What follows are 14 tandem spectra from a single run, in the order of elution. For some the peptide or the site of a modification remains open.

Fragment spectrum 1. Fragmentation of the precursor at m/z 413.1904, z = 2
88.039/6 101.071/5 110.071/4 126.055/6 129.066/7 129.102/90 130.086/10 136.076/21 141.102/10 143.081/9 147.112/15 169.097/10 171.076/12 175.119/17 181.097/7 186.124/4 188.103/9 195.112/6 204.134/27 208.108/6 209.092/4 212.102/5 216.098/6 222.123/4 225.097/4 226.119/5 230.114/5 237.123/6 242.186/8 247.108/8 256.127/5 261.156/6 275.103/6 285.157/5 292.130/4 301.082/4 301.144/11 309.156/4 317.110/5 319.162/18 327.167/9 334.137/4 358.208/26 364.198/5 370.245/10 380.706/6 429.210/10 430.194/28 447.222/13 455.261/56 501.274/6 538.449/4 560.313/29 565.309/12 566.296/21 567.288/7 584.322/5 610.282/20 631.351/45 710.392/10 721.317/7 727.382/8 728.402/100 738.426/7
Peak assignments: 129.102 = y1-H2O, 430.194 = y4-NH3, 204.134 = y2, 136.076 = immonium Y, 610.282 = y5, 319.162 = y3, 147.112 = y1, 447.222 = y4, 429.210 = y4-H2O, 130.086 = y1-NH3, 188.103 = a2, 216.098 = b2, 88.039 = immonium D, 101.071 = immonium Q, 186.124 = y2-H2O
Sequence: NTYQDGK
Estimated confidence: 90%
Other candidates: none found
Elemental formula: C34H52N10O14
Precursor mass error: -0.2 ppm
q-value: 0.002
Precursor neutral mass: 824.366 Da
Order not shown by the fragments: N1-T2

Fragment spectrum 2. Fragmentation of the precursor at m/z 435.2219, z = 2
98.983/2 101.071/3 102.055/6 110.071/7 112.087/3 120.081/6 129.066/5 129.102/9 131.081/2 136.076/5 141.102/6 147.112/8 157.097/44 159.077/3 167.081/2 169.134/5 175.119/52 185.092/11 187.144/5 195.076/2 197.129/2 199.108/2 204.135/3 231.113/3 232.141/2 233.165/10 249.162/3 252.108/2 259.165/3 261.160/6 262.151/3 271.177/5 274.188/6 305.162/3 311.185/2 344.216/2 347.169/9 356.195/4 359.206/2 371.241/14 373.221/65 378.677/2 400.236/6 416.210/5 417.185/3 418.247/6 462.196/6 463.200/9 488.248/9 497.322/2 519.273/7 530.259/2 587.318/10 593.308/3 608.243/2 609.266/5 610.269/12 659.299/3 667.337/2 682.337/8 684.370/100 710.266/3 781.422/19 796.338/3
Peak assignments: 129.102 = y1-H2O, 147.112 = y1, 102.055 = immonium E, 416.210 = y4, 204.135 = y2, 659.299 = y6, 378.677 = y7(2+), 530.259 = y5
Sequence: LPENPDGK
Estimated confidence: 85%
Other candidates: none found
Elemental formula: C37H60N10O14
Precursor mass error: +0.2 ppm
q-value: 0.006
Precursor neutral mass: 868.429 Da
Order not shown by the fragments: P5-D6

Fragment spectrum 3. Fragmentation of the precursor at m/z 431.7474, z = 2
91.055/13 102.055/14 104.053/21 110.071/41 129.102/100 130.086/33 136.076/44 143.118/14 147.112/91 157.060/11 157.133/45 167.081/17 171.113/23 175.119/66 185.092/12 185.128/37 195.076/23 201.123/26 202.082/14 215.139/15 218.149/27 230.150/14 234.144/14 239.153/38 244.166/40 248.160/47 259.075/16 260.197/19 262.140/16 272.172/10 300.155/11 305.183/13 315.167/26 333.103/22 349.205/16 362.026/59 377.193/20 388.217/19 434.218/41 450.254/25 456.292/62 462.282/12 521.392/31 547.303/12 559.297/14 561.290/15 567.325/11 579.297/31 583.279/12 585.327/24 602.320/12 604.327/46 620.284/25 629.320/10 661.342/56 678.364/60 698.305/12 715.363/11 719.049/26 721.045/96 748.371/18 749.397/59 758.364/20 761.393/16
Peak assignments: 129.102 = y1-H2O, 147.112 = y1, 678.364 = y6, 749.397 = y7, 661.342 = y6-NH3, 248.160 = y2, 157.133 = a2, 185.128 = b2, 130.086 = y1-NH3, 579.297 = y5, 450.254 = y4, 349.205 = y3, 561.290 = y5-H2O, 230.150 = y2-H2O, 102.055 = immonium E, 300.155 = int(AVE)
Sequence: LAVETTTK
Estimated confidence: 99%
Other candidates: none found
Elemental formula: C37H67N9O14
Precursor mass error: -0.6 ppm
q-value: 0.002
Precursor neutral mass: 861.480 Da
Order not shown by the fragments: none

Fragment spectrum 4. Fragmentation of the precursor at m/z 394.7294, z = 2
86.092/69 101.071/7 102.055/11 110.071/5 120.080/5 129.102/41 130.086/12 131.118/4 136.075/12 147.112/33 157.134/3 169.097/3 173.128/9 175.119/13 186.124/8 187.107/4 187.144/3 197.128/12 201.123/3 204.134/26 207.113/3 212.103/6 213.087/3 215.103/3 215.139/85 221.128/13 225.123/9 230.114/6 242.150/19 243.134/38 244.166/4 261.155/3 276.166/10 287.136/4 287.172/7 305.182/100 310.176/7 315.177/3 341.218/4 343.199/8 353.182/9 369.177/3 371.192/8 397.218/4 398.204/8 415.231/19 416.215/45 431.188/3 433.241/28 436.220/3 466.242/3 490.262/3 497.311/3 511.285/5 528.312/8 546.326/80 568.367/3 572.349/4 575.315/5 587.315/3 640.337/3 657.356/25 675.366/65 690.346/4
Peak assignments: 305.182 = y3, 215.139 = a2, 546.326 = y5, 675.366 = y6, 416.215 = y4-NH3, 129.102 = y1-H2O, 243.134 = b2, 147.112 = y1, 433.241 = y4, 204.134 = y2, 657.356 = y6-H2O, 415.231 = y4-H2O, 242.150 = int(IQ), 130.086 = y1-NH3, 102.055 = immonium E, 353.182 = int(EIQ-H2O), 225.123 = b2-H2O, 528.312 = y5-H2O, 343.199 = int(IQT), 186.124 = y2-H2O, 371.192 = int(EIQ), 101.071 = immonium Q, 287.172 = y3-H2O, 212.103 = int(QT-H2O), 230.114 = int(QT), 187.107 = y2-NH3, 287.136 = int(QTG)
Sequence: LEIQTGK
Estimated confidence: 98%
Other candidates: none found
Elemental formula: C34H61N9O12
Precursor mass error: +0.4 ppm
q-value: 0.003
Precursor neutral mass: 787.444 Da
Order not shown by the fragments: none

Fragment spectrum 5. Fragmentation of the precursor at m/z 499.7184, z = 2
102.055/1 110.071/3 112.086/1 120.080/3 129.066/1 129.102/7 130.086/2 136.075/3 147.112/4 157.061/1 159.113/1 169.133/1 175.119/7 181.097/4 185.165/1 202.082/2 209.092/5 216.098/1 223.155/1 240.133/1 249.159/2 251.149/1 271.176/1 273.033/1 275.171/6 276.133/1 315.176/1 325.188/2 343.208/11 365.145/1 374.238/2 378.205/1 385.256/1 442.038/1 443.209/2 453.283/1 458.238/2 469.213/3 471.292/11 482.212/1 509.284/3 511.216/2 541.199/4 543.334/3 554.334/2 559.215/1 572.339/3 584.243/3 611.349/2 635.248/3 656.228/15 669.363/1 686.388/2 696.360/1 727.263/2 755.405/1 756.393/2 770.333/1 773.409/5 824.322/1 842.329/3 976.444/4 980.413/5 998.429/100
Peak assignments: -
Sequence: no confident match
Precursor neutral mass: 997.422 Da

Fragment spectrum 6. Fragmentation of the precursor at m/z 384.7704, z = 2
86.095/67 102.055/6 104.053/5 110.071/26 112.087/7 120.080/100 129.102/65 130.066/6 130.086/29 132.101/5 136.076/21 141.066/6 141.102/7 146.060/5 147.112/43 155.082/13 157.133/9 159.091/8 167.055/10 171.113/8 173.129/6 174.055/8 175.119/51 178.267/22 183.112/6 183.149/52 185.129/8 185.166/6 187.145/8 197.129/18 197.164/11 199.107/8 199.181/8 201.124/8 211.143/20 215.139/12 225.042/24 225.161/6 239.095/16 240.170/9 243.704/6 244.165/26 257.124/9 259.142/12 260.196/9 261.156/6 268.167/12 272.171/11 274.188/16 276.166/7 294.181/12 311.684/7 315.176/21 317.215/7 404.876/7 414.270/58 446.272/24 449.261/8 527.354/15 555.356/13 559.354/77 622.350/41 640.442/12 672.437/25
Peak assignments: -
Sequence: unassigned
Precursor neutral mass: 767.526 Da

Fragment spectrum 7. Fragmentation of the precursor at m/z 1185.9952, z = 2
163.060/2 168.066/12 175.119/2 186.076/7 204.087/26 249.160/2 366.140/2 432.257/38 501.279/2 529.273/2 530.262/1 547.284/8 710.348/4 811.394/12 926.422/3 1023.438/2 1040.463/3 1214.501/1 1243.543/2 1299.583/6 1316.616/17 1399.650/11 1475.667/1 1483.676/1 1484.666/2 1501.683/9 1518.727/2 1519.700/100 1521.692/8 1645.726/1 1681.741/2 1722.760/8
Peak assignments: -
Sequence: not identified
Precursor neutral mass: 2369.976 Da

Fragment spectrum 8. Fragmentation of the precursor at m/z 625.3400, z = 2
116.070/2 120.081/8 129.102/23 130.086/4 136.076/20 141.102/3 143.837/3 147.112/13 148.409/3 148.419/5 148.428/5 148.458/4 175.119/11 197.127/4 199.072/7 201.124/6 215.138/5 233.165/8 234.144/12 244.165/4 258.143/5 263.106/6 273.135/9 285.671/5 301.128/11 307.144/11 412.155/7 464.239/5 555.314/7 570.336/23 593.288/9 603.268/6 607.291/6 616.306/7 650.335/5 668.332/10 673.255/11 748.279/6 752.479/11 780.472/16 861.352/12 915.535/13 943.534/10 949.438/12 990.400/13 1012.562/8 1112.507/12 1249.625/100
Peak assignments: 570.336 = b5, 129.102 = y1-H2O, 136.076 = immonium Y, 780.472 = b7, 147.112 = y1, 915.535 = a8, 307.144 = y2, 752.479 = a7, 943.534 = b8, 285.671 = b5(2+), 130.086 = y1-NH3
Sequence: RVTVNPLYC(cam)K
Estimated confidence: 75%
Other candidates: none found
Precursor neutral mass: 1248.665 Da

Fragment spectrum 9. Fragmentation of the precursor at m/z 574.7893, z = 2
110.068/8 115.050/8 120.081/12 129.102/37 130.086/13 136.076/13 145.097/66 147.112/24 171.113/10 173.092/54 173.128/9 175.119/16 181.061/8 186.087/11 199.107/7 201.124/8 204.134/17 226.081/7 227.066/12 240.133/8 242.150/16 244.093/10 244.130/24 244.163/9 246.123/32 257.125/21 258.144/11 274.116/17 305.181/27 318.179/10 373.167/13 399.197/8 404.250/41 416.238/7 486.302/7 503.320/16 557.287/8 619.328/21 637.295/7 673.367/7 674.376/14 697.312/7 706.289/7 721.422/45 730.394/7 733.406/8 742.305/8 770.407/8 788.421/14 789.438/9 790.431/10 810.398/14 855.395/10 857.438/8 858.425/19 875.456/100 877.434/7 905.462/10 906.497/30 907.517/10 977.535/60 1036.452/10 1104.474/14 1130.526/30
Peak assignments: 875.456 = y8, 246.123 = a2, 858.425 = y8-NH3, 274.116 = b2, 175.119 = y1, 674.376 = y6, 788.421 = y7, 855.395 = b8-H2O, 857.438 = y8-H2O, 770.407 = y7-H2O, 742.305 = b7-H2O, 486.302 = y4
Sequence: SWSNTSPLTR
Estimated confidence: 90%
Other candidates: none found
Elemental formula: C49H77N15O17
Precursor mass error: +1.6 ppm
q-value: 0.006
Precursor neutral mass: 1147.564 Da
Order not shown by the fragments: S1-W2, T5-S6, P7-T9

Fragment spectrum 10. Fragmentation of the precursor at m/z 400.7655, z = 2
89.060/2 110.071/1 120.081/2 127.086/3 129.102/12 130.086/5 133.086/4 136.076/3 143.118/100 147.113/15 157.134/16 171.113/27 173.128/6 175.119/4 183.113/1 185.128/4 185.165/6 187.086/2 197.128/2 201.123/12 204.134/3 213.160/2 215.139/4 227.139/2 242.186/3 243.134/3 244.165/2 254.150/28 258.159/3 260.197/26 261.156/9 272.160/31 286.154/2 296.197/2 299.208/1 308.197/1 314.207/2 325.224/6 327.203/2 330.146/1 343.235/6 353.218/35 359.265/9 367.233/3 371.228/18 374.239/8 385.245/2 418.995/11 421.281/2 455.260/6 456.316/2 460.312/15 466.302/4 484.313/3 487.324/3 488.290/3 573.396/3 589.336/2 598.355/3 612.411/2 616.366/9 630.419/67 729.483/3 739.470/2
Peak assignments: 143.118 = a2, 630.419 = y6, 272.160 = int(GIT), 254.150 = int(GIT-H2O), 171.113 = b2, 260.197 = y2, 371.228 = int(VGIT), 460.312 = y4, 147.113 = y1, 201.123 = int(TV), 129.102 = y1-H2O, 359.265 = y3, 185.165 = int(VL-CO), 173.128 = int(TV-CO), 130.086 = y1-NH3, 215.139 = int(IT), 573.396 = y5, 242.186 = y2-H2O, 729.483 = y7, 296.197 = int(ITV-H2O), 314.207 = int(ITV), 213.160 = int(VL), 197.128 = int(IT-H2O), 612.411 = y6-H2O, 183.113 = int(TV-H2O)
Sequence: AVGITVLK
Estimated confidence: 99%
Other candidates: none found
Elemental formula: C37H69N9O10
Precursor mass error: -0.4 ppm
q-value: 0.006
Precursor neutral mass: 799.516 Da
Order not shown by the fragments: none

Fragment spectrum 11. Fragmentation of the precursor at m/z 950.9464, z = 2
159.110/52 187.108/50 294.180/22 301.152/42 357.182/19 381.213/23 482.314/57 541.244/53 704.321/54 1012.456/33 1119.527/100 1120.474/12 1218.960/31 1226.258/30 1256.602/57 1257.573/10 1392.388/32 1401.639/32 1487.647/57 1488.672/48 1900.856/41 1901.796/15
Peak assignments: -
Sequence: no peptide assigned
Precursor neutral mass: 1899.878 Da

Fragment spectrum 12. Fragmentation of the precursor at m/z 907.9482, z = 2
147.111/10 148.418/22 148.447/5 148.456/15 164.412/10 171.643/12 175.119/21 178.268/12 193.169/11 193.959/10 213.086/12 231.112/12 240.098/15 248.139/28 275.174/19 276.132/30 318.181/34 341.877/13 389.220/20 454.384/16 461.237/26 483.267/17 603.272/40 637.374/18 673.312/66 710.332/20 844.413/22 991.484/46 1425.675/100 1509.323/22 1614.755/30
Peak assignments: -
Sequence: unidentified
Precursor neutral mass: 1813.882 Da

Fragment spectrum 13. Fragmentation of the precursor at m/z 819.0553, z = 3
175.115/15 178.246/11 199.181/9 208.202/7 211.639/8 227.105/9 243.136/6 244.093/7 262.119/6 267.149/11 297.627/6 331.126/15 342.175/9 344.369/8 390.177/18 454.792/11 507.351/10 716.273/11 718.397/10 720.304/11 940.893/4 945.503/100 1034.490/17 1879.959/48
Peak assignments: -
Sequence: unknown
Precursor neutral mass: 2454.144 Da

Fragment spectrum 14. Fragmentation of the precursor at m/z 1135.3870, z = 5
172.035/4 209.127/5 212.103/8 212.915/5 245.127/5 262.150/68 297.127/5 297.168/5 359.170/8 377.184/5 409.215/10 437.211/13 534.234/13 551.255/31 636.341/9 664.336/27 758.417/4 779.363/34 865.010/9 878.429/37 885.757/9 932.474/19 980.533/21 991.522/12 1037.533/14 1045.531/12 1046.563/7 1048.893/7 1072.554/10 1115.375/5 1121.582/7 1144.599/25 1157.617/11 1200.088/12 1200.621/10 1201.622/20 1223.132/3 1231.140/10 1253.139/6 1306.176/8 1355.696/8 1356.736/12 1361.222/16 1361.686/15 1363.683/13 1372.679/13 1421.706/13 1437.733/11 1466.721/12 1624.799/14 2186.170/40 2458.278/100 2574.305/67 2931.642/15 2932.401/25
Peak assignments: -
Sequence: no reliable match
Precursor neutral mass: 5671.899 Da

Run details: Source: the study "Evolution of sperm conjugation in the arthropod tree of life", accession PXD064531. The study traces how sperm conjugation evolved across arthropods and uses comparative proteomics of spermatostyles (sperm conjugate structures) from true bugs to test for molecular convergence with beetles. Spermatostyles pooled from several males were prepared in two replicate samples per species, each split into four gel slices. Conditions of this sample: organism: Cuerna striata; material: spermatostyles (pooled from several males); extract: SDS-PAGE gel slice, in-gel tryptic digest; fraction: gel slice 3. Digestion: trypsin. Spectrometer: Orbitrap Fusion Lumos.